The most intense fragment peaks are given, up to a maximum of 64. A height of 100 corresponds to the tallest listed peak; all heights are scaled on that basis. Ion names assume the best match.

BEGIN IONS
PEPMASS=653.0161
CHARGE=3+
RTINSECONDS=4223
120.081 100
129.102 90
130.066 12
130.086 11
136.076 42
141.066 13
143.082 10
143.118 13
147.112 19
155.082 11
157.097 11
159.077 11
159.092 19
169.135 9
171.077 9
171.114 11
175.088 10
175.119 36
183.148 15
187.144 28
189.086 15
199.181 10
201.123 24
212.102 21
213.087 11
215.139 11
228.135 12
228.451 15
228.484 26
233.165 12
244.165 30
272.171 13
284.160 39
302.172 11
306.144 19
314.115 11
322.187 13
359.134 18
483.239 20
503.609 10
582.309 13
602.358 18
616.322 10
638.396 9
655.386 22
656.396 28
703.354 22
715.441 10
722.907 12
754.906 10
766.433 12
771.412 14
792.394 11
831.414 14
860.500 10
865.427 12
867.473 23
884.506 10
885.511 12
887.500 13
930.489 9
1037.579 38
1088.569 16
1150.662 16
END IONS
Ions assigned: 175.119 y1; 602.358 y5; 715.441 y6; 887.500 y8; 1088.569 y10; 157.097 b2; 228.135 b3; 129.102 a2
Sequences that fit:
  GVAENSVVISNGDINLSLR [0.90]
Modified residues: none
Chemical formula: C82H141N25O30
Calculated monoisotopic mass: 1956.0276 Da
Precursor error: -0.6 ppm
Matched intensity: 17%
Bond coverage: 7 of 18
Protein match: Coilin (COIL, P38432)
Residues: 89-107
Taxon: Homo sapiens
Observed mass: 1956.026 Da
Stretches of unproven order: G1-V2, E4-I9, S10-N11, G12-D13, N15-L18

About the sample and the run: The sample analysed here came from Homo sapiens. Conditions of this sample: strain: HEK-293T; material: nuclear extract; extract: mNeonGreen-Trap immunoprecipitation. The protease here was trypsin. MS instrument: Orbitrap Exploris 480 | fragmentation: HCD.